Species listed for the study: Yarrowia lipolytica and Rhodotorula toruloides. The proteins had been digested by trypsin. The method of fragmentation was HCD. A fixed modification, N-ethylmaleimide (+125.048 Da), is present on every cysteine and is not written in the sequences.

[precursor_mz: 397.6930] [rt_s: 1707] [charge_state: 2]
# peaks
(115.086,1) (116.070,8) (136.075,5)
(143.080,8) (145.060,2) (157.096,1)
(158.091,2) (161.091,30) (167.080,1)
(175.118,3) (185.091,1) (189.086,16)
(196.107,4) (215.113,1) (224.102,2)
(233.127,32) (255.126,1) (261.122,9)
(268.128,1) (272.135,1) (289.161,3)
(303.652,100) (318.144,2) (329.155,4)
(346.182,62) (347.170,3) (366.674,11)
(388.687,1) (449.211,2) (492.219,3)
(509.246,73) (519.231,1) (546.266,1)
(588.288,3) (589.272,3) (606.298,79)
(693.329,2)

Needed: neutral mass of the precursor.
By the relation M = (m/z − 1.00728) × 2, M is 793.371 Da.

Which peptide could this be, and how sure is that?
TSPYGGGR
Est. probability: 0.99

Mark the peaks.
136.08 imm(Y); 157.10 int(SP-CO); 158.09 y1-NH3; 161.09 a2; 167.08 int(SP-H2O); 175.12 y1; 185.09 int(SP); 189.09 b2; 215.11 y2-NH3; 233.13 int(PY-CO); 255.13 y5++; 261.12 int(PY); 268.13 b3-H2O; 272.14 y3-NH3; 289.16 y3; 303.65 y6++; 318.14 int(PYG); 329.16 y4-NH3; 346.18 y4; 347.17 y7++; 388.69 p-H2O++; 492.22 y5-NH3; 509.25 y5; 589.27 y6-NH3; 606.30 y6; 693.33 y7

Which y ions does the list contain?
y1, y3, y4, y5, y6 and y7.

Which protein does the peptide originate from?
40S ribosomal protein s9 (Rt10032_c15g5568, A0A511KMH1, Rhodotorula toruloides), residues 162 to 169 (shared; other genes: 2).

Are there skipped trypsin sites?
The peptide contains none.